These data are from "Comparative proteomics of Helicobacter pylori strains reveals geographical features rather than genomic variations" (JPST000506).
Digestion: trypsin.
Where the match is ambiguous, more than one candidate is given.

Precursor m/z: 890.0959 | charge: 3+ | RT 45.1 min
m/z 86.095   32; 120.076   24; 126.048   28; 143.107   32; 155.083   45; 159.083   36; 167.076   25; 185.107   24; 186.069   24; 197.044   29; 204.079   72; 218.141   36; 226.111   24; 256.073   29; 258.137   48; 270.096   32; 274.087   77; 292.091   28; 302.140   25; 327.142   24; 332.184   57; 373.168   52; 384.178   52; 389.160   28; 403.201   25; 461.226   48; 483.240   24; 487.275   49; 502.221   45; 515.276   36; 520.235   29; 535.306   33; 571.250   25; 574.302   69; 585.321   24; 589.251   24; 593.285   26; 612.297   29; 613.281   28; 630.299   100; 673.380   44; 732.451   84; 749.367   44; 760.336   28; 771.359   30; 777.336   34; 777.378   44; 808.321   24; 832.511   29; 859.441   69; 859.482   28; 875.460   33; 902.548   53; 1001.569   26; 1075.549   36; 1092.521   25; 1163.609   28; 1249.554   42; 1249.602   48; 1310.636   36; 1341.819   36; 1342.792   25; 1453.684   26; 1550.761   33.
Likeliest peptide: (+57.02)-LSSGIDFIIDPGFSSSEWVLENAK
Confidence: low
Neutral mass: 2667.266 Da
Assignments:
| m/z | ion |
|---|---|
| 461.226 | y4 |
| 673.380 | y6 |
| 859.482 | y7 |
| 1075.549 | y9 |
| 1249.602 | y11 |
| 1453.684 | y13 |
| 1550.761 | y14 |
| 515.276 | b5 |
| 630.299 | b6 |
| 777.378 | b7 |
| 384.178 | b4-H2O |
| 612.297 | b6-H2O |
| 373.168 | SGID internal |
| 86.095 | L/I immonium |